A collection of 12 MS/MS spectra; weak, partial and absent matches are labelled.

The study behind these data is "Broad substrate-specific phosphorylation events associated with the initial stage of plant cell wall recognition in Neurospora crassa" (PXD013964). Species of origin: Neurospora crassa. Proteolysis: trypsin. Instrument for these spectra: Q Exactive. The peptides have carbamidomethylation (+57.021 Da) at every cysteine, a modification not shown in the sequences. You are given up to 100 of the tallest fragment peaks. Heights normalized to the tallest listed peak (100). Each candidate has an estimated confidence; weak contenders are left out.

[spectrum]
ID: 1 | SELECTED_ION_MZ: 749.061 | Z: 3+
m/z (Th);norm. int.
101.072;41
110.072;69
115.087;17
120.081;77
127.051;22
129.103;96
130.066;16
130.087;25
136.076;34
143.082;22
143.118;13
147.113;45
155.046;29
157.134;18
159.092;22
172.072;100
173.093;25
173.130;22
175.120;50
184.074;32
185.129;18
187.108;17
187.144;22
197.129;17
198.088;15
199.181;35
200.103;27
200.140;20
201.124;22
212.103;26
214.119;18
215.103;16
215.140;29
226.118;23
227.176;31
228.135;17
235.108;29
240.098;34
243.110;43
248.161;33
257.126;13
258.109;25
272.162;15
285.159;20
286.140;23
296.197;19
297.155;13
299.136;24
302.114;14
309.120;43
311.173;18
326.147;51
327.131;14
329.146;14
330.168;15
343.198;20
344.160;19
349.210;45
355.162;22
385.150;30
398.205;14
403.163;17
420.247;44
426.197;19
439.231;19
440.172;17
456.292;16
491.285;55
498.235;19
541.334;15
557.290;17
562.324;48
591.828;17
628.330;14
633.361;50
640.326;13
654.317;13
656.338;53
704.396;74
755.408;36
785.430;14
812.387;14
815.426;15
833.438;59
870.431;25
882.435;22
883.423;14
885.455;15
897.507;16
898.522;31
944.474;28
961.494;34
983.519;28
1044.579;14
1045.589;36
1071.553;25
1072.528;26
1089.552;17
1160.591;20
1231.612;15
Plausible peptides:
1. GNATIDVASALAAQQEAAAAATTK selected as M+1 (0.99)
Elemental formula: C93H158N28O36 | Source protein: Small-subunit processome Utp12 domain-containing protein (NCU08421, Q7SBY7) | Protein positions: 124-147 | Organism: Neurospora crassa
Marked peaks: 101.072 (imm. Q); 129.103 (y1-18); 130.087 (y1-17); 147.113 (y1); 155.046 (b2-17); 172.072 (b2); 214.119 (AAA internal); 243.110 (b3); 248.161 (y2); 272.162 (SAL internal); 285.159 (AAAA internal); 286.140 (DVA internal); 326.147 (b4-18); 327.131 (b4-17); 329.146 (QEA internal); 330.168 (TID internal); 343.198 (ASAL internal); 344.160 (b4); 349.210 (y3); 420.247 (y4); 439.231 (b5-18); 491.285 (y5); 562.324 (y6); 633.361 (y7); 654.317 (b7-17); 704.396 (y8); 812.387 (b9-17); 815.426 (y9-18); 833.438 (y9); 882.435 (b10-18); 883.423 (b10-17); 885.455 (y19-18^2); 944.474 (y10-17); 961.494 (y10); 1071.553 (y11-18); 1072.528 (y11-17); 1089.552 (y11); 1160.591 (y12); 1231.612 (y13)

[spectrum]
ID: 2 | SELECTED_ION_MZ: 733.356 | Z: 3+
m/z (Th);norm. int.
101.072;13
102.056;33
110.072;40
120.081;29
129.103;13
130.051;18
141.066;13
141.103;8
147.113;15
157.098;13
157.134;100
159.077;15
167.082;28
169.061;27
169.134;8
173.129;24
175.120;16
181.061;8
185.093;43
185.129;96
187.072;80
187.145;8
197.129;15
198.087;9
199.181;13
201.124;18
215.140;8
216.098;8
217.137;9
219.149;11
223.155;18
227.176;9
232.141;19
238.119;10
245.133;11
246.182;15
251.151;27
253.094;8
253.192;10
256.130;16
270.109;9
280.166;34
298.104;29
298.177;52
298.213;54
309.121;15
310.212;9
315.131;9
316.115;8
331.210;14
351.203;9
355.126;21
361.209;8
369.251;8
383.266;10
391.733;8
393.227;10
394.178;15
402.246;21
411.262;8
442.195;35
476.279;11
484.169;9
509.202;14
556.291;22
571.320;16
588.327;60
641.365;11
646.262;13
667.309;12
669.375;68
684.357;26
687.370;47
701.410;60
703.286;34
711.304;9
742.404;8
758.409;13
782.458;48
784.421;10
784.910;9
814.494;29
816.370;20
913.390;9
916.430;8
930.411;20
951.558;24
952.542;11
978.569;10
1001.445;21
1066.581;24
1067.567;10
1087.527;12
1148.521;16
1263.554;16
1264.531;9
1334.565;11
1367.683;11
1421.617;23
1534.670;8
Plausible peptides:
1. EGEGEQSISDVDHLIWAVGR selected as M+1 (0.98)
Elemental formula: C94H145N27O34 | Source protein: Glutathione reductase (gtr-1, Q873E8) | Protein positions: 258-277 | Organism: Neurospora crassa
Marked peaks: 101.072 (imm. Q); 102.056 (a1); 110.072 (imm. H); 159.077 (a2); 169.061 (b2-18); 175.120 (y1); 187.072 (b2); 232.141 (y2); 298.104 (b3-18); 315.131 (GEQ internal); 316.115 (b3); 331.210 (y3); 355.126 (b4-18); 402.246 (y4); 476.279 (y8^2); 484.169 (b5-18); 588.327 (y5); 684.357 (y12^2); 701.410 (y6); 784.421 (y14^2); 814.494 (y7); 951.558 (y8); 1066.581 (y9)

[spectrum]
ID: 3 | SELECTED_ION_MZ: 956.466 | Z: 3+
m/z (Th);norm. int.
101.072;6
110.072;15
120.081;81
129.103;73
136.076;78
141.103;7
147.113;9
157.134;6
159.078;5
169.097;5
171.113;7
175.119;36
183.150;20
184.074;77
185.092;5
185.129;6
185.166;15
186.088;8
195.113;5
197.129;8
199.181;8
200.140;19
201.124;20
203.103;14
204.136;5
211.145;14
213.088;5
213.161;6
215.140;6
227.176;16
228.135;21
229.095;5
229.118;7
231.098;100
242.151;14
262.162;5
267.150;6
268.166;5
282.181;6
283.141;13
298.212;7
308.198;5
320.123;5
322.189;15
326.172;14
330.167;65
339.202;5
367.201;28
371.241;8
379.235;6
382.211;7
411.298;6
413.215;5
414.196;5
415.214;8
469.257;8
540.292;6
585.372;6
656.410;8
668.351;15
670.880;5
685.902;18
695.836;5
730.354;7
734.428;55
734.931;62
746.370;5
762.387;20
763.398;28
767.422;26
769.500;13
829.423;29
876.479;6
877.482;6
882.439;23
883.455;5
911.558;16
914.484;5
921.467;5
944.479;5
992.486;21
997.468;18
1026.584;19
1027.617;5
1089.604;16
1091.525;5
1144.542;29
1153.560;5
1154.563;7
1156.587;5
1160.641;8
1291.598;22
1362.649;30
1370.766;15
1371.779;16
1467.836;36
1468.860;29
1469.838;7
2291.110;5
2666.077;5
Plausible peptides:
1. DGFKPANVYVANNIAFFDDVQAFFR selected as M+2 (0.40)
2. DGFKPANVYVAN(+0.98)NIAFFDDVQAFFR selected as M+1 (0.30)
3. DGFKPANVYVANN(+0.98)IAFFDDVQAFFR selected as M+1 (0.25)
The extra dalton could be deamidation or an isotope peak.
Source protein: Protein BZZ1 (NCU01161, Q1K869) | Protein positions: 16-40 | Organism: Neurospora crassa
Marked peaks (best match): 101.072 (imm. Q); 120.081 (imm. F); 136.076 (imm. Y); 175.119 (y1); 283.141 (PAN internal); 320.123 (b3); 322.189 (y2); 326.172 (y5-17^2); 382.211 (PANV internal); 413.215 (ANNI internal); 414.196 (DVQA internal); 415.214 (b8^2); 469.257 (y3); 540.292 (y4); 668.351 (y5); 695.836 (b13^2); 730.354 (b7); 767.422 (y6); 829.423 (b8); 882.439 (y7); 992.486 (b9); 997.468 (y8); 1144.542 (y9); 1154.563 (b21-18^2); 1291.598 (y10); 1362.649 (y11)

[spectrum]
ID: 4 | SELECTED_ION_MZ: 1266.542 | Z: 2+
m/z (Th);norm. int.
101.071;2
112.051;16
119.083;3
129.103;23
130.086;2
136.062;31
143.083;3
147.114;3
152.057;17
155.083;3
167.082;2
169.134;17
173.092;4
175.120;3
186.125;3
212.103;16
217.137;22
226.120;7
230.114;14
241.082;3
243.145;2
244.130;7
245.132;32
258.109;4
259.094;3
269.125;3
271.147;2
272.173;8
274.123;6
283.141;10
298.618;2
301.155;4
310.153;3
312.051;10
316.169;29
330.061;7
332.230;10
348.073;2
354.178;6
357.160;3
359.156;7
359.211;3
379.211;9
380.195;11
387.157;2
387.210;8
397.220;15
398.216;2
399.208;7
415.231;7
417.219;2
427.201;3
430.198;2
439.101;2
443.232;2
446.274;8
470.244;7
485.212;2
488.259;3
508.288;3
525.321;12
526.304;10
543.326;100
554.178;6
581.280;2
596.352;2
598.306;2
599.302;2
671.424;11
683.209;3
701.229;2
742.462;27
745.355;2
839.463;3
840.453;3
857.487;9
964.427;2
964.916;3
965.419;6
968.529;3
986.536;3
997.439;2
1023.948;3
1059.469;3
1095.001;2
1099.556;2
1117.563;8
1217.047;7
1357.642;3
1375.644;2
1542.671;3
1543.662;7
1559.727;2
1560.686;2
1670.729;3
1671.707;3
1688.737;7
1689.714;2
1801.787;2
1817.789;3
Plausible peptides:
1. LMAATQEES(+79.97)DEEMEDAKPNGKK selected as M+1 (0.98)
Elemental formula: C99H164N27O44PS2 | Source protein: FK506-binding protein 4 (fkr-4, Q7SCN0) | Protein positions: 116-137 | Organism: Neurospora crassa
Marked peaks: 101.071 (imm. Q); 129.103 (y1-18); 130.086 (y1-17); 143.083 (AA internal); 147.114 (y1); 155.083 (AT-18 internal); 173.092 (AT internal); 186.125 (GK internal); 212.103 (PN internal); 217.137 (a2); 226.120 (AAT-18 internal); 230.114 (TQ internal); 241.082 (EE-18 internal); 244.130 (AAT internal); 245.132 (b2); 258.109 (QE internal); 259.094 (EE internal); 269.125 (PNG internal); 274.123 (MAA internal); 316.169 (b3); 332.230 (y3); 359.156 (TQE internal); 359.211 (a4); 387.210 (b4); 397.220 (KPNG internal); 430.198 (ATQE internal); 446.274 (y4); 470.244 (b5-18); 488.259 (b5); 526.304 (y5-17); 543.326 (y5); 598.306 (b6-18); 671.424 (y6); 742.462 (y7); 745.355 (b7); 839.463 (y8-18); 840.453 (y8-17); 857.487 (y8); 968.529 (y9-18); 986.536 (y9); 1023.948 (y18-98^2); 1059.469 (y19-98^2); 1095.001 (y20-98^2); 1099.556 (y10-18); 1117.563 (y10); 1217.047 (precursor-98^2); 1357.642 (y12-18); 1375.644 (y12); 1559.727 (y14-98); 1688.737 (y15-98); 1817.789 (y16-98)

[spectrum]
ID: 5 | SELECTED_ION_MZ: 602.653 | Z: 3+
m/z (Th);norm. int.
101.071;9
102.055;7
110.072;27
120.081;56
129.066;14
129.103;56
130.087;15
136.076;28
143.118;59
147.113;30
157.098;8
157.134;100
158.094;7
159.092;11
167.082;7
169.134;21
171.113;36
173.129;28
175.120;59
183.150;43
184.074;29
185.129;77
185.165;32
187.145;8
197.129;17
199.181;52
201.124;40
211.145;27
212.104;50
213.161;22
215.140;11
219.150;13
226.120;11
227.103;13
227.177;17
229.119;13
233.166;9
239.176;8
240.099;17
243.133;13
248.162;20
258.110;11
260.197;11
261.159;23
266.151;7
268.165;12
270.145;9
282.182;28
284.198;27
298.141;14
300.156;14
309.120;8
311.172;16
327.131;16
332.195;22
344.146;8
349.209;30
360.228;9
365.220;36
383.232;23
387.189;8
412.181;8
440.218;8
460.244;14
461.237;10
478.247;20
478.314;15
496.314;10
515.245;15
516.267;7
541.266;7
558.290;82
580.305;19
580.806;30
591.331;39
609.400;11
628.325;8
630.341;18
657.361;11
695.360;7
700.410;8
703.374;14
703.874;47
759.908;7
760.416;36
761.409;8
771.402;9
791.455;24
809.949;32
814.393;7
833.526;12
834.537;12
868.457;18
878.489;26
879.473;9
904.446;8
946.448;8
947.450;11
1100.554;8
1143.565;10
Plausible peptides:
1. AVEQSLADLSSLLETTK selected as M+1 (0.99)
Elemental formula: C77H133N19O30 | Source protein: Sas10/Utp3 family protein (NCU00301, Q7RZR3) | Protein positions: 372-388 | Organism: Neurospora crassa
Marked peaks: 101.071 (imm. Q); 102.055 (imm. E); 129.103 (y1-18); 130.087 (y1-17); 143.118 (a2); 147.113 (y1); 171.113 (b2); 248.162 (y2); 300.156 (b3); 349.209 (y3); 460.244 (y4-18); 478.247 (y4); 515.245 (b5); 580.305 (y11-18^2); 580.806 (y11-17^2); 591.331 (y5); 628.325 (b6); 791.455 (y7); 814.393 (b8); 878.489 (y8)

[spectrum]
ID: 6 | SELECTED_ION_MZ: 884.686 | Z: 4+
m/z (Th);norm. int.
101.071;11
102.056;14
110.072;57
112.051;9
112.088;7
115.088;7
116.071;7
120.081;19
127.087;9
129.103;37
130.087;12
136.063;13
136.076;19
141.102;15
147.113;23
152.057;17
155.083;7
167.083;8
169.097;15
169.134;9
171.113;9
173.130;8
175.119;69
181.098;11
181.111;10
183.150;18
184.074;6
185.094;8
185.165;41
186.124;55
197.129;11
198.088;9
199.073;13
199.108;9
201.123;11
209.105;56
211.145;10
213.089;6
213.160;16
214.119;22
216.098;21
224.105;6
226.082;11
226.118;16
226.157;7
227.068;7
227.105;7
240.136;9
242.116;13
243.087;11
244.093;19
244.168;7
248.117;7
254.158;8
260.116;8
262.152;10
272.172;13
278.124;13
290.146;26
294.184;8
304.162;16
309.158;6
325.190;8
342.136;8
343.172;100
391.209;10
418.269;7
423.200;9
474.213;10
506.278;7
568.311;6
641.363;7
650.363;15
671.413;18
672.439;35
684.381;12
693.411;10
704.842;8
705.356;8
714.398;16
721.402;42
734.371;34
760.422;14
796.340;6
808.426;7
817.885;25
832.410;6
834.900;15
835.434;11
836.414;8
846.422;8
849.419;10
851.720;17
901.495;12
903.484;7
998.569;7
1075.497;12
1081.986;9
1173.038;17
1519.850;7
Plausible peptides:
1. RADPPIAPT(+79.97)PQNT(+79.97)PLNTAPISSHAQQPGVASIK selected as M+1 (0.85)
Elemental formula: C147H242N44O53P2 | Source protein: Nucleosome assembly protein (naf-1, F5HGC3) | Protein positions: 9-41 | Organism: Neurospora crassa
Marked peaks: 101.071 (imm. Q); 110.072 (imm. H); 112.088 (imm. R-17); 129.103 (y1-18); 130.087 (y1-17); 147.113 (y1); 201.123 (y4-17^2); 325.190 (PLN internal); 343.172 (b3); 418.269 (y4); 423.200 (b4-17); 568.311 (y11^2); 650.363 (b6); 671.413 (y7); 693.411 (a7); 721.402 (b7); 760.422 (y15^2); 901.495 (b9-98); 903.484 (y18^2); 998.569 (y10); 1519.850 (y15)

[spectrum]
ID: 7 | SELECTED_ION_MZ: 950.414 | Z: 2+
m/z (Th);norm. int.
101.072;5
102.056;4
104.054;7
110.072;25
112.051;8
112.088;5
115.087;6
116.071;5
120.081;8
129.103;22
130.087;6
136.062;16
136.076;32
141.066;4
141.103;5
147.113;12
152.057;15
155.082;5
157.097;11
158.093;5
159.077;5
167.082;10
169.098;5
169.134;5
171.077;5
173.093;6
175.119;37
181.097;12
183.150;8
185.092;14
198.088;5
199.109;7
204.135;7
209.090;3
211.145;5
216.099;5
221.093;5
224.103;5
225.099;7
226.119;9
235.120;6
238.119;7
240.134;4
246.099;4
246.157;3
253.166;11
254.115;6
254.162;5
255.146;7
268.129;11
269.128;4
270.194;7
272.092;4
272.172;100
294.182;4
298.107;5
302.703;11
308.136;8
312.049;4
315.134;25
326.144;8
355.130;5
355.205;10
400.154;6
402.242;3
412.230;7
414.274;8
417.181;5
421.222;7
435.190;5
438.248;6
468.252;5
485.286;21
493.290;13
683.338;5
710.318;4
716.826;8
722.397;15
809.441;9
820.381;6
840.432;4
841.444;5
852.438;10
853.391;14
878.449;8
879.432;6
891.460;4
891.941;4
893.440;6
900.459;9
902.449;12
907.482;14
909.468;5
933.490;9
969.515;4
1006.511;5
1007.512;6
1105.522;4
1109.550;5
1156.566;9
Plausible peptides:
1. TSHS(+79.97)SLTSYTASQSSFK selected as M+1 (0.35)
2. TSHSS(+79.97)LTSYTASQSSFK selected as M+1 (0.20)
3. TSHSSLT(+79.97)SYTASQSSFK selected as M+1 (0.10)
4. T(+79.97)SHSSLTSYTASQSSFK selected as M+1 (0.05)
The doubt is over which residue is modified.
Marked peaks (best match): 101.072 (imm. Q); 110.072 (imm. H); 120.081 (imm. F); 129.103 (y1-18); 130.087 (y1-17); 136.076 (imm. Y); 147.113 (y1); 171.077 (b2-18); 294.182 (y2); 308.136 (b3-18); 326.144 (b3); 468.252 (y4); 683.338 (y6); 1105.522 (y10)

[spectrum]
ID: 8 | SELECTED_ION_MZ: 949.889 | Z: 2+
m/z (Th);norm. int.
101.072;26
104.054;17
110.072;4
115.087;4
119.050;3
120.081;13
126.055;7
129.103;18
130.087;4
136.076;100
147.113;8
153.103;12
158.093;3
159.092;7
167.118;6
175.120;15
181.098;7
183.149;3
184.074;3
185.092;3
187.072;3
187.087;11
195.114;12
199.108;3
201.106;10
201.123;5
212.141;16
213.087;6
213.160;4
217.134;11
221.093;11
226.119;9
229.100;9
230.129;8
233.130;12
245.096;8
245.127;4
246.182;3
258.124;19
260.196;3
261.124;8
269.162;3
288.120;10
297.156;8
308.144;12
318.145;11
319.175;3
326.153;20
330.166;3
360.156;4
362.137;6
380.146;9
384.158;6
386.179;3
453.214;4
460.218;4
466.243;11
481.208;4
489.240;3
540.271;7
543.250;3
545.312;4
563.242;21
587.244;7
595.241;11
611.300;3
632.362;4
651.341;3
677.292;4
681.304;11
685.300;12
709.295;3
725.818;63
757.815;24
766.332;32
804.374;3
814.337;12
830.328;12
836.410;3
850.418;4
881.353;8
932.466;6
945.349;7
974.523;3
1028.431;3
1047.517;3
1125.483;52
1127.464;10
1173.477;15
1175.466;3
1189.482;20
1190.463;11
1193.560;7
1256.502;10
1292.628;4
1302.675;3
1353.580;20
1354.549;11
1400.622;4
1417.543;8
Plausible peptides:
1. YGYPPMPFDGCM(+15.99)FGSR selected as M+1 (0.85)
2. YGYPPM(+15.99)PFDGCMFGSR selected as M+1 (0.10)
The doubt is over which residue is modified.
Elemental formula: C85H116N20O24S3 | Source protein: Fatty acid synthase subunit beta (cel-2, V5IMJ4) | Protein positions: 801-816 | Organism: Neurospora crassa
Marked peaks (best match): 104.054 (imm. M); 120.081 (imm. F); 136.076 (imm. Y); 158.093 (y1-17); 175.120 (y1); 221.093 (b2); 245.127 (y2-17); 318.145 (GYP internal); 319.175 (y3); 326.153 (PPM internal); 360.156 (PFD internal); 384.158 (b3); 453.214 (a4); 466.243 (y4); 481.208 (b4); 563.242 (y10-64^2); 595.241 (y10^2); 681.304 (a6); 685.300 (PPMPFD internal); 709.295 (b6); 725.818 (y13-64^2); 757.815 (y13^2); 766.332 (y7-64); 830.328 (y7); 881.353 (y8-64); 945.349 (y8); 1028.431 (y9-64); 1125.483 (b10); 1189.482 (y10); 1353.580 (y12-64); 1417.543 (y12)

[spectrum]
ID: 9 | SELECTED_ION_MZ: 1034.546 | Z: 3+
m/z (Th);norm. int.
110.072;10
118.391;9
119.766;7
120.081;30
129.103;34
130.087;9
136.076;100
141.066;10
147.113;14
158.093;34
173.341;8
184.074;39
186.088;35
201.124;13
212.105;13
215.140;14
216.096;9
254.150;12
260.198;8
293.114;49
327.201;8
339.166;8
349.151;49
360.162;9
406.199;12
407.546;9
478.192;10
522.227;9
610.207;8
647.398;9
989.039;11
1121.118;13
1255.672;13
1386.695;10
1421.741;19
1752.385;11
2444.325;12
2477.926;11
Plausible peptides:
1. NAYELLSAFDELVTLGYRENLTISQIK selected as M+1 (0.90)
Elemental formula: C140H222N34O45 | Source protein: Coatomer subunit delta (NCU00493, Q7RWT5) | Protein positions: 105-131 | Organism: Neurospora crassa
Marked peaks: 120.081 (imm. F); 129.103 (y1-18); 130.087 (y1-17); 136.076 (imm. Y); 147.113 (y1); 158.093 (a2); 186.088 (b2); 201.124 (LS internal); 215.140 (TL internal); 216.096 (SQ internal); 260.198 (y2); 293.114 (YE internal); 349.151 (b3); 406.199 (YEL internal); 478.192 (b4); 989.039 (y17^2); 1255.672 (y22^2)

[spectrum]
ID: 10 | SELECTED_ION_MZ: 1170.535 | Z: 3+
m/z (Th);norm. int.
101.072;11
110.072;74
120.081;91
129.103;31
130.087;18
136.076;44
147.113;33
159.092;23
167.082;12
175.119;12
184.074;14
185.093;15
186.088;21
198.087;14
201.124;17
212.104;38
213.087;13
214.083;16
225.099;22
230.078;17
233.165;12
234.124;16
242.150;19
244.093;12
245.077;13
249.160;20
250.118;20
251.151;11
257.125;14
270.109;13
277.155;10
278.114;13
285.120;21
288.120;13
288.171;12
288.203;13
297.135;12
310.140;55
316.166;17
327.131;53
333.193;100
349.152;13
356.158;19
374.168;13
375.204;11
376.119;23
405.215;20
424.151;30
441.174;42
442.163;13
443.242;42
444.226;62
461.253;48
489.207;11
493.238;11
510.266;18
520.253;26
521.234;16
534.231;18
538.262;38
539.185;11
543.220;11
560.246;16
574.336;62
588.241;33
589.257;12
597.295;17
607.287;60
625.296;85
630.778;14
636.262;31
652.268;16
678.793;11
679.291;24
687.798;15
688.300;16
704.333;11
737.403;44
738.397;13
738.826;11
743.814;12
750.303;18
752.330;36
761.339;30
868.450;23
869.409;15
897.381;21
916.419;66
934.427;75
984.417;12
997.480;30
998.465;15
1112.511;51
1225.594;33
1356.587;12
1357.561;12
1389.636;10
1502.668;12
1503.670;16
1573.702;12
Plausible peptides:
1. ESALHSPPDPNDNFLSGSAANYIDEMYLQWK (0.99)
Elemental formula: C156H225N39O52S | Source protein: 2-oxoglutarate dehydrogenase, mitochondrial (tca-7, Q7SC30) | Protein positions: 199-229 | Organism: Neurospora crassa
Marked peaks: 101.072 (imm. Q); 110.072 (imm. H); 120.081 (imm. F); 129.103 (y1-18); 130.087 (y1-17); 136.076 (imm. Y); 147.113 (y1); 159.092 (imm. W); 167.082 (SP-18 internal); 185.093 (SP internal); 186.088 (AN internal); 201.124 (LS internal); 212.104 (PN internal); 213.087 (PD internal); 225.099 (HS internal); 230.078 (ND internal); 242.150 (LQ internal); 245.077 (DE internal); 249.160 (YI-28 internal); 250.118 (NY-28 internal); 251.151 (LH internal); 257.125 (AAN internal); 270.109 (b3-18); 277.155 (YI internal); 278.114 (NY internal); 288.120 (b3); 310.140 (PPD internal); 316.166 (y2-17); 327.131 (DPN internal); 333.193 (y2); 349.152 (ANY internal); 375.204 (NFL internal); 376.119 (DEM internal); 405.215 (YLQ internal); 441.174 (PNDN internal); 443.242 (y3-18); 444.226 (y3-17); 461.253 (y3); 510.266 (a5); 520.253 (b5-18); 521.234 (PPDPN internal); 538.262 (b5); 539.185 (DEMY internal); 574.336 (y4); 588.241 (PNDNF internal); 607.287 (b6-18); 625.296 (b6); 630.778 (b12^2); 636.262 (PPDPND internal); 678.793 (b13-18^2); 679.291 (b13-17^2); 687.798 (b13^2); 688.300 (b13^2 iso1); 704.333 (b7-18); 737.403 (y5); 752.330 (b14-18^2); 761.339 (b14^2); 868.450 (y6); 916.419 (b9-18); 934.427 (b9); 997.480 (y7); 1112.511 (y8); 1225.594 (y9); 1356.587 (b13-18); 1357.561 (b13-17); 1503.670 (b14-18)

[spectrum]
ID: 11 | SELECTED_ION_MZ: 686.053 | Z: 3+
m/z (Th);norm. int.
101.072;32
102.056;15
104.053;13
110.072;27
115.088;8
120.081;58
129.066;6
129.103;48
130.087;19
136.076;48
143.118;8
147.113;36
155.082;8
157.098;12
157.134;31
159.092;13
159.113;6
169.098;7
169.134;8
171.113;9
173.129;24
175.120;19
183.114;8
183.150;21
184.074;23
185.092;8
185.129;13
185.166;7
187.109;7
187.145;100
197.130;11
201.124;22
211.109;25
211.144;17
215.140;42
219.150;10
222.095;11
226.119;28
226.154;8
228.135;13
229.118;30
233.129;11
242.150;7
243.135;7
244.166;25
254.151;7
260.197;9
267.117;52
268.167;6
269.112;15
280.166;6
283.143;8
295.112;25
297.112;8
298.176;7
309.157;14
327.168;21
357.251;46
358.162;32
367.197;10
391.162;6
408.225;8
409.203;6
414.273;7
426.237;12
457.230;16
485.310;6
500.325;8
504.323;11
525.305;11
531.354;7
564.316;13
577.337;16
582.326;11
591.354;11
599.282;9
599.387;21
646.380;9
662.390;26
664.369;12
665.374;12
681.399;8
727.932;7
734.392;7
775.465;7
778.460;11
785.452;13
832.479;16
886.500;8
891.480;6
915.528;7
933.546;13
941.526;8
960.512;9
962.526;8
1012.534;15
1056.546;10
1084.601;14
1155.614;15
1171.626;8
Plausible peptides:
1. AIPQTVVGVQEGTIASFPLK selected as M+1 (0.75)
2. AIPQTVVGVQ(+0.98)EGTIASFPLK (0.10)
The extra dalton could be deamidation or an isotope peak.
Source protein: Ubiquinone biosynthesis monooxygenase COQ6, mitochondrial (COQ6, Q7SHS8) | Protein positions: 346-365 | Organism: Neurospora crassa
Marked peaks (best match): 101.072 (imm. Q); 102.056 (imm. E); 120.081 (imm. F); 129.103 (y1-18); 130.087 (y1-17); 147.113 (y1); 157.134 (a2); 185.129 (b2); 260.197 (y2); 357.251 (y3); 504.323 (y4); 591.354 (y5); 662.390 (y6); 775.465 (y7); 915.528 (y9-18); 933.546 (y9)

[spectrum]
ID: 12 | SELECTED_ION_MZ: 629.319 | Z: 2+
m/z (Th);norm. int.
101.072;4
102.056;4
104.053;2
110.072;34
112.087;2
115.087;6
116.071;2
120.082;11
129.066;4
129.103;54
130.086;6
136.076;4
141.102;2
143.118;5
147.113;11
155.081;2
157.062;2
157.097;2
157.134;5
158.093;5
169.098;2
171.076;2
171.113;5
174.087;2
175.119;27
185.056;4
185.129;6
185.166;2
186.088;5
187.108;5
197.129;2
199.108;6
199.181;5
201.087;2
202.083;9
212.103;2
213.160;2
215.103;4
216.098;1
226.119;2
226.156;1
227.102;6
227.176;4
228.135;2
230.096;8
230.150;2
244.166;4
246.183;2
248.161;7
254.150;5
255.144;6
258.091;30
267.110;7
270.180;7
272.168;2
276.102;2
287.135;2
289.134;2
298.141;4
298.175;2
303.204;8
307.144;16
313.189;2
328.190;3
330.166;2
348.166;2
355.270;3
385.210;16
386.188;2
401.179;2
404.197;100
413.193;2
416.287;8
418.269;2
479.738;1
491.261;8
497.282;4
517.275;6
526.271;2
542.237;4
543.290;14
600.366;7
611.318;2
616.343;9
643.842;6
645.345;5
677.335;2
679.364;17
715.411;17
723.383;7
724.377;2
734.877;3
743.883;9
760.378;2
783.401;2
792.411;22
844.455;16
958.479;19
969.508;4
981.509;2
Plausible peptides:
1. AGFHEVVVNER selected as M+1 (0.99)
Elemental formula: C55H85N17O17 | Source protein: Isopenicillin N synthase-like Fe(2+) 2OG dioxygenase domain-containing protein (NCU07539, Q7S309) | Protein positions: 288-298 | Organism: Neurospora crassa
Marked peaks: 101.072 (a2); 102.056 (imm. E); 110.072 (imm. H); 112.087 (imm. R-17); 120.082 (imm. F); 129.066 (b2); 158.093 (y1-17); 175.119 (y1); 287.135 (y2-17); 313.189 (VVN internal); 328.190 (EVV internal); 401.179 (y3-17); 413.193 (b4); 491.261 (y8^2); 517.275 (y4); 542.237 (b5); 616.343 (y5); 715.411 (y6); 844.455 (y7); 981.509 (y8)